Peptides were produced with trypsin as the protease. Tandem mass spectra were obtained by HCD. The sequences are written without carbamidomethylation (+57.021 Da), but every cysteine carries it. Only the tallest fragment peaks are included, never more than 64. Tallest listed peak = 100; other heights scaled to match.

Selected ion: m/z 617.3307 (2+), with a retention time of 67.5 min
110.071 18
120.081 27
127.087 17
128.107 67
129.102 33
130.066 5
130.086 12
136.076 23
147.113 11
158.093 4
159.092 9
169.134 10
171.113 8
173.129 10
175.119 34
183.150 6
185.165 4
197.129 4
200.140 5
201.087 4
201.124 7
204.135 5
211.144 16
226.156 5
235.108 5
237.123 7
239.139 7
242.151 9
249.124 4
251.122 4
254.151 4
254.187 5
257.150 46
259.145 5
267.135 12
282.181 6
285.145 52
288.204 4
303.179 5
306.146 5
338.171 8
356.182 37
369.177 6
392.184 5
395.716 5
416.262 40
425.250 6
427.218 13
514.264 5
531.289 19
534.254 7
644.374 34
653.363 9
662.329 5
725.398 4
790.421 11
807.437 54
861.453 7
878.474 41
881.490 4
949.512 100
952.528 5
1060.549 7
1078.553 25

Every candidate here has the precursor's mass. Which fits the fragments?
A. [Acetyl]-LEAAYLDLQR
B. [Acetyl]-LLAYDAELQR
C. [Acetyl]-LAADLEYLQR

Best fit: A

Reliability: firm
Assignments: 128.11 is a1 | 136.08 is immonium Y | 158.09 is y1-NH3 | 175.12 is y1 | 201.09 is internal EA | 235.11 is internal AY | 242.15 is internal LQ | 257.15 is a2 | 267.14 is b2-H2O | 285.15 is b2 | 303.18 is y2 | 306.15 is internal AAY | 338.17 is b3-H2O | 356.18 is b3 | 392.18 is internal YLD | 416.26 is y3 | 427.22 is b4 | 514.26 is y4-NH3 | 531.29 is y4 | 644.37 is y5 | 807.44 is y6 | 861.45 is y7-NH3 | 878.47 is y7 | 949.51 is y8 | 1060.55 is y9-H2O | 1078.55 is y9